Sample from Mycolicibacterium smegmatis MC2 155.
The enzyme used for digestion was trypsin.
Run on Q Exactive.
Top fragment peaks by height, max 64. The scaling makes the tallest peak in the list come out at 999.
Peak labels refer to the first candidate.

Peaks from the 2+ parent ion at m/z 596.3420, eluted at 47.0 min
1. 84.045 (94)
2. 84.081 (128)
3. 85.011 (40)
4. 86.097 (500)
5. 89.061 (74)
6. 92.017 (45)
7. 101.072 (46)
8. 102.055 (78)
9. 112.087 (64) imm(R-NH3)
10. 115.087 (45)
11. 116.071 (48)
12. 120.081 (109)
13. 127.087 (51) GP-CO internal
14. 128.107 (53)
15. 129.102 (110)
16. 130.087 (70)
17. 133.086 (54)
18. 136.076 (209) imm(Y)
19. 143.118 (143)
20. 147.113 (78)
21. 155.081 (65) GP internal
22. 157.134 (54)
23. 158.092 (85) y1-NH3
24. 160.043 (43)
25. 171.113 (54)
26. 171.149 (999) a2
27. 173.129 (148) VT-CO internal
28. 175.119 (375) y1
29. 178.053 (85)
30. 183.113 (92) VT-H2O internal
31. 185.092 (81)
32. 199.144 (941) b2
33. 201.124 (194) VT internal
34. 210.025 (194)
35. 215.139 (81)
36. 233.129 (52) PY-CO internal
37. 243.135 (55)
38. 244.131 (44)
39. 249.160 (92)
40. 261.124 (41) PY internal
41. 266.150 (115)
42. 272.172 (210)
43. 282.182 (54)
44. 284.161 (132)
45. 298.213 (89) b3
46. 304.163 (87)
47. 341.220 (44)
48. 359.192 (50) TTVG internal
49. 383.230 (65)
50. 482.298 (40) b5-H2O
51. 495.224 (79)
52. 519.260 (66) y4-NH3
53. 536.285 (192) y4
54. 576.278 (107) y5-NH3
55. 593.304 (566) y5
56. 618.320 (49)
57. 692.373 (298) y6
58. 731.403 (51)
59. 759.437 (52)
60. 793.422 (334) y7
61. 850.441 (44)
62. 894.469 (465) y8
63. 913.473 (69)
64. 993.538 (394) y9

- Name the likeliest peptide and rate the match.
  1. VVVTTVGPYTR (prob. 99%)

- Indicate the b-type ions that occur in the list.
  b2 and b3.